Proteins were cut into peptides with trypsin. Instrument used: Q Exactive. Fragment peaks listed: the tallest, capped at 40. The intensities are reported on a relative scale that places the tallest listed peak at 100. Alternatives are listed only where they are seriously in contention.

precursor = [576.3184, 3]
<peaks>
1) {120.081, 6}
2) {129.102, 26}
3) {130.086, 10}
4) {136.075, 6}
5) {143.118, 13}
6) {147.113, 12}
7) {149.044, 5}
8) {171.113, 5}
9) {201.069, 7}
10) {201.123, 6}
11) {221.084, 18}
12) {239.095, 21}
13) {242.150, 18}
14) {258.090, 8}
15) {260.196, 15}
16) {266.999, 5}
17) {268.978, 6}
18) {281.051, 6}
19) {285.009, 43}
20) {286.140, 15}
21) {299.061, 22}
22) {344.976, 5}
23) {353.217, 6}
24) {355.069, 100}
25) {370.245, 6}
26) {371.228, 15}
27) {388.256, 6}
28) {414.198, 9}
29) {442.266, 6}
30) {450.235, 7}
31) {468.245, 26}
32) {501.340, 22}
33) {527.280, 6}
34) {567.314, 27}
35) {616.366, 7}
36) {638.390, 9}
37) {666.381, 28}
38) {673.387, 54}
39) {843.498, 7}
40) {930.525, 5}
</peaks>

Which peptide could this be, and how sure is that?
1. (pyro)-QLKDVVMSGLGDIQIK - confident, 99%

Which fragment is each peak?
y_6	673.387
b_6	666.381
b_5	567.314
y_1-H2O	129.102
b_4	468.245
y_4	501.340
internal-LGD	286.140
y_3-NH3	371.228
y_2	260.196
y_1	147.113
y_1-NH3	130.086
internal-GDIQ	414.198
a_6	638.390
y_5	616.366
b_4-H2O	450.235
y_8	843.498
b_3	353.217
y_3-H2O	370.245
y_3	388.256
internal-KDVV	442.266
y_9	930.525

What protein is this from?
Oligopeptide-binding protein oppA (oppA, A0A0B6AJB9), residues 528 to 543.